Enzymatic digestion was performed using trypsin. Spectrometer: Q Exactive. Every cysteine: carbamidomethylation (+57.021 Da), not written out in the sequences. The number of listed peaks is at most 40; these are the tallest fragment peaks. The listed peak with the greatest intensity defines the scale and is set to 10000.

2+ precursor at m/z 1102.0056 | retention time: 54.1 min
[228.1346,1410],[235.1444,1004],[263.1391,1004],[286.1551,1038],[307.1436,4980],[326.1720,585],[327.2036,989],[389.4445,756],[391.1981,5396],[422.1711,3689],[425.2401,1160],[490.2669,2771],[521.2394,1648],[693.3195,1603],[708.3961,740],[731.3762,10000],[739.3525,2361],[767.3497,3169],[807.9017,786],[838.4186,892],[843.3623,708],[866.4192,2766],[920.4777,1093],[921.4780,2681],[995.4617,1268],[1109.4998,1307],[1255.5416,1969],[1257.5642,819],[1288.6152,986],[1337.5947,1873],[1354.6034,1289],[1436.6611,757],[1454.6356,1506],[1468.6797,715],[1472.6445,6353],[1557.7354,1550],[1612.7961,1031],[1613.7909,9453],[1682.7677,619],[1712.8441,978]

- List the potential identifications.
  VWEASGHVENFTDPLVDCK
Conf.: very likely
Alternative assignments: -

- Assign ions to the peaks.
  {"b2": 286.1551, "y2": 307.1436, "int DPL": 326.1720, "y3": 422.1711, "int DPLV": 425.2401, "y4": 521.2394, "y6": 731.3762, "a7": 739.3525, "b7": 767.3497, "a8": 838.4186, "b8": 866.4192, "b9": 995.4617, "b10": 1109.4998, "y11": 1337.5947, "y12": 1436.6611, "b13-H2O": 1454.6356, "b13": 1472.6445, "b15": 1682.7677}
Likely also present: YVQVVPEVTHEPDYADVIK, charge 2, m/z 1101.06; its peaks: b2 263.1391, b3 391.1981, b4 490.2669, y6 708.3961, y8 920.4777, y14 1612.7961